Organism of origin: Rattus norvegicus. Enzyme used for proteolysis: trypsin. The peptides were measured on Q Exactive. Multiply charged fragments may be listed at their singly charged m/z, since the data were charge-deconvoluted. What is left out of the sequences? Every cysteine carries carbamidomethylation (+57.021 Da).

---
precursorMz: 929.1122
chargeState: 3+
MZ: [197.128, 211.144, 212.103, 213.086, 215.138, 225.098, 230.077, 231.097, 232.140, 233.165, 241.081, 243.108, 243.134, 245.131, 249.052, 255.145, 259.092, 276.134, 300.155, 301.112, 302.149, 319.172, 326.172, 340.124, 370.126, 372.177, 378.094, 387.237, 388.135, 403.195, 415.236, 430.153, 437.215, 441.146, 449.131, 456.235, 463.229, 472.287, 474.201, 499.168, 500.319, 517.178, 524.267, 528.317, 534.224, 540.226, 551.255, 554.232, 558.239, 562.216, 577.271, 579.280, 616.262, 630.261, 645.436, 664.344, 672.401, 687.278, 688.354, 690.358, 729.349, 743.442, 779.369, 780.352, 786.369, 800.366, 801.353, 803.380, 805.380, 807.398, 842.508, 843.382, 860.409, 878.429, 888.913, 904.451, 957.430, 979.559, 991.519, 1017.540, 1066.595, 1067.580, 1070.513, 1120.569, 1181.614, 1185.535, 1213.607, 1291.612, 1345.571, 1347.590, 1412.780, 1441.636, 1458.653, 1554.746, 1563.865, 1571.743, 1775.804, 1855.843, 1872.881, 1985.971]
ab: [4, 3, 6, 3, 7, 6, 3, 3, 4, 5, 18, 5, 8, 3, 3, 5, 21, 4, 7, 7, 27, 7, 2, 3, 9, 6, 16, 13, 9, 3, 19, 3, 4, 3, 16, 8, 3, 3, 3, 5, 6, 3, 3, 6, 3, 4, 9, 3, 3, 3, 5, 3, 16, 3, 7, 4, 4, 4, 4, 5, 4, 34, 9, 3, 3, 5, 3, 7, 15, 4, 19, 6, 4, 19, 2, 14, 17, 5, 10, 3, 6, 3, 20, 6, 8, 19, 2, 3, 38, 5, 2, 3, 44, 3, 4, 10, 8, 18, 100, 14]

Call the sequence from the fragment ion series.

The precursor at m/z 929.1122 with charge 3+ has a neutral mass of 2784.315 Da.

y ladder (C-terminus first), start = water + proton (19.018):
y2 232.140: +213.122 = perhaps G + R, or N + V (order unknown)
y3 319.172: +87.032 = S
y4 456.235: +137.063 = H
y5 616.262: +160.027 = C(+57.02)
y6 729.349: +113.087 = L/I
y7 843.382: +114.033 = N
y8 957.430: +114.048 = N
y9 1070.513: +113.083 = L/I
y10 1185.535: +115.022 = D
y11 1345.571: +160.036 = C(+57.02)
y12 1458.653: +113.082 = L/I
y13 1571.743: +113.090 = L/I
y? 1872.881: +301.138 = an open gap
y? 1985.971: +113.090 = L/I
Last y ion to whole peptide (MH+): 799.35 = an open gap

In the b series, reading runs from the N-terminus and begins at a proton (1.007):
b? 300.155: +299.148 = perhaps L/I + W (order unknown)
b? 558.239: +258.084 = a gap consistent with E + E
b? 687.278: +129.039 = E
b? 800.366: +113.088 = L/I

That gives <gap 299.148><gap 258.084>ELL<gap 301.138>LLCDLNNLCHS<gap 213.122>; these steps do not settle the rest. Read L as L or I.

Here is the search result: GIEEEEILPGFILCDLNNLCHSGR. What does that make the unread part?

299.148 = GIE (calculated 299.148)
258.084 = EE (calculated 258.085)
301.138 = PGF (calculated 301.143)
213.122 = GR (calculated 213.123)
Peptide mass: 2784.321 Da (calculated).

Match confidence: 0.99
Peak assignments:
  232.140 y2 +GR
  319.172 y3 +S
  456.235 y4 +H
  616.262 y5 +C
  729.349 y6 +L
  843.382 y7 +N
  957.430 y8 +N
  1070.513 y9 +L
  1185.535 y10 +D
  1345.571 y11 +C
  1458.653 y12 +L
  1571.743 y13 +I
  786.369 y13^2
  1872.881 y16 +PGF
  1985.971 y17 +L
  300.155 b3 +GIE
  558.239 b5 +EE
  687.278 b6 +E
  800.366 b7 +I
  302.149 y3-NH3
  1441.636 y12-NH3
  1855.843 y16-NH3
  540.226 b5-H2O
  211.144 int. LP
  215.138 int. IE-CO
  225.098 int. HS
  231.097 int. EE-CO
  241.081 int. EE-H2O
  243.134 int. IE
  259.092 int. EE
  370.126 int. EEE-H2O
  372.177 int. IEE
  388.135 int. EEE
  415.236 int. LPGF
  517.178 int. EEEE
  528.317 int. PGFIL